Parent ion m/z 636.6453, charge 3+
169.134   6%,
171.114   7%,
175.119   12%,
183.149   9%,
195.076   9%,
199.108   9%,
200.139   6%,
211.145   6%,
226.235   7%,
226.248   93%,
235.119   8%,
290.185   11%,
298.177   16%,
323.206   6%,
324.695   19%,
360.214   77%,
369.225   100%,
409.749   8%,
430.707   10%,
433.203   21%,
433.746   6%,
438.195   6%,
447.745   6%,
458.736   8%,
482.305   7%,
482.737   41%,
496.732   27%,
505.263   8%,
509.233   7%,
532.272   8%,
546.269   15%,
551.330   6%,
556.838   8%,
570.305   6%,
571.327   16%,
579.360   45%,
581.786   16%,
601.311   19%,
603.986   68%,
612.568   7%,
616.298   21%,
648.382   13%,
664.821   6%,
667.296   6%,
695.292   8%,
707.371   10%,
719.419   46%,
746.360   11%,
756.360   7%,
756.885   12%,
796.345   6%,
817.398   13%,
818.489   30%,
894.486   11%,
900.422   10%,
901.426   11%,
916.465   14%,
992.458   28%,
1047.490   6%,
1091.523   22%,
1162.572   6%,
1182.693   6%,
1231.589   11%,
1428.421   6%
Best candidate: TPVPHS(ph)PPVVAS(ph)PIPPR 98%
Mods: phosphorylation on S6 and phosphorylation on S12; Explained intensity: 70%; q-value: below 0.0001; Neutral mass: 1906.914 Da
Identified fragments:
171.114 a2+
175.119 y1+
183.149 int(PI-CO)
199.108 b2+
211.145 int(PI)
235.119 int(PH)
290.185 y5++
298.177 b3+
324.695 y6-H3PO4++
360.214 y7-H3PO4++
369.225 y3+
409.749 y8-H3PO4++
438.195 b8-H2O++
447.745 b9-H3PO4++
458.736 y8++
482.305 y4+
496.732 b9++
546.269 b10++
579.360 y5+
581.786 b11++
601.311 b6-H3PO4+
603.986 precursor-H3PO4+++
616.298 b12-H3PO4++
648.382 y6-H3PO4+
664.821 b13-H3PO4++
695.292 int(PVPHS(ph)P)
719.419 y7-H3PO4+
746.360 y6+
756.885 y14-H3PO4++
796.345 b7+
817.398 y7+
818.489 y8-H3PO4+
894.486 b9-H3PO4+
916.465 y8+
992.458 b9+
1091.523 b10+
1162.572 b11+
1231.589 b12-H3PO4+

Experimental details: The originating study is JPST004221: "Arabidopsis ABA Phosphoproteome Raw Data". The sample was sourced from Arabidopsis thaliana. The peptides result from digestion with trypsin. Instrument: Q Exactive; fragmentation: HCD.